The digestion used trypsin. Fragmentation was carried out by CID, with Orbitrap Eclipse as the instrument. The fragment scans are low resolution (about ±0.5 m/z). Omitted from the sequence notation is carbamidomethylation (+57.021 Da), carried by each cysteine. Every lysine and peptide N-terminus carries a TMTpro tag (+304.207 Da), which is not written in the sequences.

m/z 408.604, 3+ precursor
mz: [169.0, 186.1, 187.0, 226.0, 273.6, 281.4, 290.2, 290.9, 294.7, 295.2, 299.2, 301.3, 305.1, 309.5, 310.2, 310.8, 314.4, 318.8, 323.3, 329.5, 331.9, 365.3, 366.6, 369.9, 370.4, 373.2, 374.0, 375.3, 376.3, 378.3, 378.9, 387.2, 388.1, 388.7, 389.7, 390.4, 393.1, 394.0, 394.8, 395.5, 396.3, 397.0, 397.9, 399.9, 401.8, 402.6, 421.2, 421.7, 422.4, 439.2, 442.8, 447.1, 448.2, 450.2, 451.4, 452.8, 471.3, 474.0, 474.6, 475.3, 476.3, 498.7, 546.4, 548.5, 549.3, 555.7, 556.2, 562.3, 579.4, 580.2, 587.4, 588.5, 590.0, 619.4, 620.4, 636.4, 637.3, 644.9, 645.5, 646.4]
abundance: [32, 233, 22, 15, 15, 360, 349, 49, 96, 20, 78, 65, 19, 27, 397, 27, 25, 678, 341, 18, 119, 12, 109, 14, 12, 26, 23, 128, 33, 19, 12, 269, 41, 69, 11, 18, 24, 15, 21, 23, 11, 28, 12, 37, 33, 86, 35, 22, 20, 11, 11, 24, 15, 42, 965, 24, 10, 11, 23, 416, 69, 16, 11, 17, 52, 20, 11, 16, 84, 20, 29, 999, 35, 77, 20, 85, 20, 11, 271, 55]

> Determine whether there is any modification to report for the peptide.
Negative.

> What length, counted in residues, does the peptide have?
Residue count: 7.

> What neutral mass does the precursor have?
In daltons, 1222.790, from (m/z − 1.00728) × 3.

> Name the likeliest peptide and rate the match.
GLLGAGK
Confidence: high

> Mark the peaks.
{"290.2": "y3++", "318.8": "y4++", "323.3": "b4++", "375.3": "y5++", "387.2": "b6++", "402.6": "precursor-H2O+++", "451.4": "y1", "475.3": "b2", "476.3": "b2 isotope", "579.4": "y3", "580.2": "y3 isotope", "588.5": "b3", "636.4": "y4", "637.3": "y4 isotope", "645.5": "b4", "646.4": "b4 isotope"}